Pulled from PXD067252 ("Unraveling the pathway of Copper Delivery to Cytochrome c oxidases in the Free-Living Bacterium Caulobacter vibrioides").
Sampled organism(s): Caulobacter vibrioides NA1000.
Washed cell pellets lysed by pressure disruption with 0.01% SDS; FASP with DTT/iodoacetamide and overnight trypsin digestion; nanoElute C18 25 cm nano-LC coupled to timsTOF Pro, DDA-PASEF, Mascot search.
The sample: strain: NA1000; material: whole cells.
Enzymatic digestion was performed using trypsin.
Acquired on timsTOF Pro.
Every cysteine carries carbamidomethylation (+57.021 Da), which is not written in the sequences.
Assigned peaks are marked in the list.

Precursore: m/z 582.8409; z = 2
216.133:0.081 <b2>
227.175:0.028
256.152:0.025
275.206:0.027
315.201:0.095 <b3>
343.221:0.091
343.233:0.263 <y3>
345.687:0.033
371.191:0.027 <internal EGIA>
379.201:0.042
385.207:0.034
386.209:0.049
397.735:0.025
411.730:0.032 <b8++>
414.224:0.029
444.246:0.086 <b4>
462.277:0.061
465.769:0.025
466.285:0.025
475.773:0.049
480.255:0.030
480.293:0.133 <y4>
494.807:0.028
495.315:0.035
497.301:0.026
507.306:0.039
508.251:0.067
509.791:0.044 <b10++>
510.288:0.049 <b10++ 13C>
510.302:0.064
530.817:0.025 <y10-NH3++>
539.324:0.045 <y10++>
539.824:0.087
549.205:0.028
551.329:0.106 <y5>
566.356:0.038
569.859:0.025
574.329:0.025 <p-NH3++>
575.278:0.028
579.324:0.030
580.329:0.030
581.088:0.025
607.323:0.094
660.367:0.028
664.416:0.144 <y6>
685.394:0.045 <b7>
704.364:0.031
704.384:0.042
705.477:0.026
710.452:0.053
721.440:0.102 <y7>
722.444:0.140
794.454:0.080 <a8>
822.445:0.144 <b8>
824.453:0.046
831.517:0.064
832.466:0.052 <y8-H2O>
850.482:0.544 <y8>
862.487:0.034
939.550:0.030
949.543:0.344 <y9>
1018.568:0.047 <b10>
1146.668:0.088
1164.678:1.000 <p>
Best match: SKVEGIAHPVK, 99%
Formula: C52H89N15O15
Monoisotopic mass: 1163.6663 Da
Explained intensity: 66%
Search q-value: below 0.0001
From protein: Histidinol-phosphate aminotransferase 1 (hisC1, Q9A671)
Protein positions: 17-27
Species: Caulobacter vibrioides
Observed mass: 1163.667 Da
Residues whose order the peaks leave open: P9-V10